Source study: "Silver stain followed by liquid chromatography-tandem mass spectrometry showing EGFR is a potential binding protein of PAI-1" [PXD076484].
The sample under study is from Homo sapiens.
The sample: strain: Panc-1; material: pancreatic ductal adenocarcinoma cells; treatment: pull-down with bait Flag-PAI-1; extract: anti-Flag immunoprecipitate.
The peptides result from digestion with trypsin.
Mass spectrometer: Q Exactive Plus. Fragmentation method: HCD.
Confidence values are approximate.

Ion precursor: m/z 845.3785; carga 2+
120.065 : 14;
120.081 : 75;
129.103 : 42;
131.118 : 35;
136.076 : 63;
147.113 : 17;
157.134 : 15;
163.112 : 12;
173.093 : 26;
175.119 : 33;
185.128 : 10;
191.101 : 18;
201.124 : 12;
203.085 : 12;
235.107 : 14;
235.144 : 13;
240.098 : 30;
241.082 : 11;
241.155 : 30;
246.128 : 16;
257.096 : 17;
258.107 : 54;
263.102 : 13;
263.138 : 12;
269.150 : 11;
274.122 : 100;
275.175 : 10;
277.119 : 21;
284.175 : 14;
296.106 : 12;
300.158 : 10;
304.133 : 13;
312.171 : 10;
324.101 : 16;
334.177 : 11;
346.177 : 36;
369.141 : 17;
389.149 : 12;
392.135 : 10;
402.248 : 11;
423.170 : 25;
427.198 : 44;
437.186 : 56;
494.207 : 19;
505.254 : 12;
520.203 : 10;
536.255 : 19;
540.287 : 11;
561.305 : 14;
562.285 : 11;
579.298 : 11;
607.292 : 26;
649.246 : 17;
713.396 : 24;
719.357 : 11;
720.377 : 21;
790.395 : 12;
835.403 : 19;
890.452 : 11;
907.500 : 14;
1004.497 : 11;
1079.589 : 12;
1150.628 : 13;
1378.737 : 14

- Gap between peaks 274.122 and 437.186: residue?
  The residue mass of tyrosine (Y) is 163.063, which matches the gap of 163.064.

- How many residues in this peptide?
  14 amino acid residues.

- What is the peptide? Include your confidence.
  LC(cam)YVALDFEQEMAT
Reliability: confident

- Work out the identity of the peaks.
  y1 at 120.065, imm(F) at 120.081, imm(Y) at 136.076, y2-18 at 173.093, y2 at 191.101, a2 at 246.128, b2 at 274.122, ALD internal at 300.158, y3-18 at 304.133, YVA internal at 334.177, QEM internal at 389.149, C(cam)YV internal at 423.170, b3 at 437.186, C(cam)YVA internal at 494.207, DFEQ internal at 520.203, b4 at 536.255, a5 at 579.298, b5 at 607.292, b6 at 720.377, b7 at 835.403

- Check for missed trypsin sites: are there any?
  Missed sites: 0.

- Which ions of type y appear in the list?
  y1 and y2.

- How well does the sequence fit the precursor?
  Using the theoretical m/z of 845.3786, one obtains an error of -0.1 ppm.